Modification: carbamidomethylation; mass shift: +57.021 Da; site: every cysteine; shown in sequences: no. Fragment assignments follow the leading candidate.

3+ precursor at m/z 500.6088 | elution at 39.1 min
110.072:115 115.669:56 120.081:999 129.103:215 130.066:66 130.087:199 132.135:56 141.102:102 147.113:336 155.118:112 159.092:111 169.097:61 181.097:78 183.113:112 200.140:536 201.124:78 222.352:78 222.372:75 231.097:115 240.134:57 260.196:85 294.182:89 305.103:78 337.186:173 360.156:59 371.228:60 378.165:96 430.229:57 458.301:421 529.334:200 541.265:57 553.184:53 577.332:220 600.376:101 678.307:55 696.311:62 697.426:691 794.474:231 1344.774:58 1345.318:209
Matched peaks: 147.113 is y1 | 260.196 is y2 | 458.301 is y4 | 529.334 is y5 | 600.376 is y6 | 697.426 is y7 | 794.474 is y8 | 201.124 is b2 | 430.229 is b4 | 129.103 is y1-H2O | 130.087 is y1-NH3 | 183.113 is b2-H2O | 541.265 is b5-H2O | 141.102 is int. PA-CO | 169.097 is int. PA | 231.097 is int. TE | 240.134 is int. PAA | 337.186 is int. PPAA | 360.156 is int. TEF-H2O | 378.165 is int. TEF | 120.081 is imm(F)
Putative peptide: LSQTEFPPAAPTIK
Match probability: 99%
Theoretical neutral mass: 1498.8031 Da
Precursor error: +0.9 ppm
Cleavages seen: 9 of 13
Protein: Catalase (SMACR_04557, A0A8S8ZIV8)
Measured neutral mass: 1498.805 Da
Stretches of unproven order: L1-S2, Q3-T4, E5-F6, P11-T12

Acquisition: This one is from Sordaria macrospora. Recorded for this sample: genotype: wild type; medium: SWG medium. Peptides were generated by digestion with trypsin. Acquisition details: instrument Q Exactive HF, fragmentation HCD.